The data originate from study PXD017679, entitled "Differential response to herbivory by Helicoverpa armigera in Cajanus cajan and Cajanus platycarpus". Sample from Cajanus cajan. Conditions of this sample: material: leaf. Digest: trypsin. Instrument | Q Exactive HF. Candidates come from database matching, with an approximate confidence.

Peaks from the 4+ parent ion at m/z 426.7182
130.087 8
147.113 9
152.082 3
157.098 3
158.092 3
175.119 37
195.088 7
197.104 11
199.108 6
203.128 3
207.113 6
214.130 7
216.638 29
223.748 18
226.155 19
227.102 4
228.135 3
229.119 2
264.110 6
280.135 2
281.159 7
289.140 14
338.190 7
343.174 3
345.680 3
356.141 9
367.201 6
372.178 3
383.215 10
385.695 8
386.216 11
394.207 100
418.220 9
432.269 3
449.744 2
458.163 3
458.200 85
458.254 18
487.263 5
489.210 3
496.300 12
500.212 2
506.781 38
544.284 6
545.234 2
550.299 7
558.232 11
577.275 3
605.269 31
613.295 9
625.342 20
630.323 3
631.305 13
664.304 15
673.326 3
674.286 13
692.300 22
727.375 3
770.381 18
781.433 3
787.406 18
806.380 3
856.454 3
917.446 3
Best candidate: GREDFSPKPEETRR
Estimated confidence: 0.99
Molecular formula: C71H114N24O25; Monoisotopic mass: 1702.8387 Da; Backbone bonds with an ion: 11 of 13; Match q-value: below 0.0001; From protein: Uncharacterized protein (KK1_004254, A0A151ST65); Taxon: Cajanus cajan; Neutral mass: 1702.844 Da; Stretches of unproven order: G1-R2, T12-R13
Fragment assignments:
175.119	y1
432.269	y3
216.638	y3^2+
281.159	y4^2+
345.680	y5^2+
787.406	y6
394.207	y6^2+
458.254	y7^2+
506.781	y8^2+
338.190	y8^3+
550.299	y9^2+
367.201	y9^3+
214.130	b2
343.174	b3
458.200	b4
605.269	b5
692.300	b6
917.446	b8
158.092	y1-17
544.284	y4-17
673.326	y5-17
770.381	y6-17
385.695	y6-17^2+
449.744	y7-17^2+
197.104	b2-17
674.286	b6-18
577.275	a5
664.304	a6
199.108	internal PE-28
226.155	internal PK
227.102	internal PE
613.295	internal PEETR
Further peaks fit a co-eluting peptide: AGVELHAR/2 at m/z 426.74, with b3 228.135, y3 383.215, y4 496.300, y5 625.342, y7 781.433